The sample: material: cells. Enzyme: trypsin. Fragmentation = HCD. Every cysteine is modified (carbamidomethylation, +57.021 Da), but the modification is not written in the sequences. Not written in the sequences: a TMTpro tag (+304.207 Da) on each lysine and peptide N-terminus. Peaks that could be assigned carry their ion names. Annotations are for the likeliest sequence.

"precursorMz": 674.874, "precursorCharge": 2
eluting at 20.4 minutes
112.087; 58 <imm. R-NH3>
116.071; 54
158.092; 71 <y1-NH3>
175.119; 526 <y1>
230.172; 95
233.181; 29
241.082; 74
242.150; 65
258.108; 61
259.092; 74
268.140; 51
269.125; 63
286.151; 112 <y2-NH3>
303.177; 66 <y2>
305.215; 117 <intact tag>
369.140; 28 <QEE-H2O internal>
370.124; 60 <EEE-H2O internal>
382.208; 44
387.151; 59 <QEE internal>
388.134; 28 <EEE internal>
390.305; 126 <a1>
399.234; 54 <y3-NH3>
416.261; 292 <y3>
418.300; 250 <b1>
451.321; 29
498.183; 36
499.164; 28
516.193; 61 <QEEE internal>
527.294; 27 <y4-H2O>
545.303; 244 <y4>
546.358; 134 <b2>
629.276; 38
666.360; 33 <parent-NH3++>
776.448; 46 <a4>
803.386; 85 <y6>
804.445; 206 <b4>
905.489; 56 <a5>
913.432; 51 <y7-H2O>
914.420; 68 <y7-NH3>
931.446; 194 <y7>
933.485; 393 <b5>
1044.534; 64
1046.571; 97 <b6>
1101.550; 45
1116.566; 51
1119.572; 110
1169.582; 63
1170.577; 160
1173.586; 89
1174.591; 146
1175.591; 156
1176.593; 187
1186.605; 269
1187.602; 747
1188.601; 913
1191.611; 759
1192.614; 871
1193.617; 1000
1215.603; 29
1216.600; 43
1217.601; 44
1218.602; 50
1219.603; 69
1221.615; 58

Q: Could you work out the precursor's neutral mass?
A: Neutral mass: 1347.733 Da; formula: (m/z − 1.00728) × 2.

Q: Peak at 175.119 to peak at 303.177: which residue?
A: Gap: 128.058 | Match: glutamine (Q) | Residue mass: 128.059

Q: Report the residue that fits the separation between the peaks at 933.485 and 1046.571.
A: Here the gap is 113.086, a match for leucine or isoleucine (L/I) with its residue mass of 113.084.

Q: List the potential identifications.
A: IQEEELQR, 99%

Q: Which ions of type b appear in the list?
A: b1, b2, b4, b5 and b6.

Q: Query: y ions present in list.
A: y1, y2, y3, y4, y6 and y7.